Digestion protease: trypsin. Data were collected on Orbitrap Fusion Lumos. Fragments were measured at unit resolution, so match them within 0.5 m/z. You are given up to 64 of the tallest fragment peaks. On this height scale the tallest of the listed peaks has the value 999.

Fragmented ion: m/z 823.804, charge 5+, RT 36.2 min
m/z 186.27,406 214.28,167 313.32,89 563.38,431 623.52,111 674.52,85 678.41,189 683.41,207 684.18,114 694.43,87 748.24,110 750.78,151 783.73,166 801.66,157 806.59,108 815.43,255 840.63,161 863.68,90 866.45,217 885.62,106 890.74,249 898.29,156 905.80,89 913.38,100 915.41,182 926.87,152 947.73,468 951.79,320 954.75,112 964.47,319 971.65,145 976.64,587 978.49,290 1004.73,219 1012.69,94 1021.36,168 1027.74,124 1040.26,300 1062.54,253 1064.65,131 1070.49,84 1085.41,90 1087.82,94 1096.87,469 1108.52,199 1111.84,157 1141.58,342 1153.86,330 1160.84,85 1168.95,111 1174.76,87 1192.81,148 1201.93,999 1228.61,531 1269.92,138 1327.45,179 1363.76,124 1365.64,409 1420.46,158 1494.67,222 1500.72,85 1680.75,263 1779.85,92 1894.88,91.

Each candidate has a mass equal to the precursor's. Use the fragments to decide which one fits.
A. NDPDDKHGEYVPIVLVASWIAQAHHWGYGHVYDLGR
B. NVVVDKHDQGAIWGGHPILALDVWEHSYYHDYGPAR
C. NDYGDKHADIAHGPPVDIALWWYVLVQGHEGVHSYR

Candidate B: NVVVDKHDQGAIWGGHPILALDVWEHSYYHDYGPAR. Ion types: b and y; matched: 10 for A, 33 for B and 5 for C.

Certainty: 99%
Fragment annotation:
  563.38 y5
  678.41 y6
  815.43 y7
  978.49 y8
  1141.58 y9
  1228.61 y10
  1365.64 y11
  683.41 y11^2+
  1494.67 y12
  1680.75 y13
  1779.85 y14
  890.74 y14^2+
  1894.88 y15
  1004.73 y16^2+
  1040.26 y17^2+
  1096.87 y18^2+
  1201.93 y20^2+
  801.66 y20^3+
  866.45 y22^3+
  1327.45 y23^2+
  1420.46 y24^2+
  1027.74 y27^3+
  1070.49 y28^3+
  214.28 b2
  313.32 b3
  1168.95 b22^2+
  1192.81 y20-H2O^2+
  186.27 a2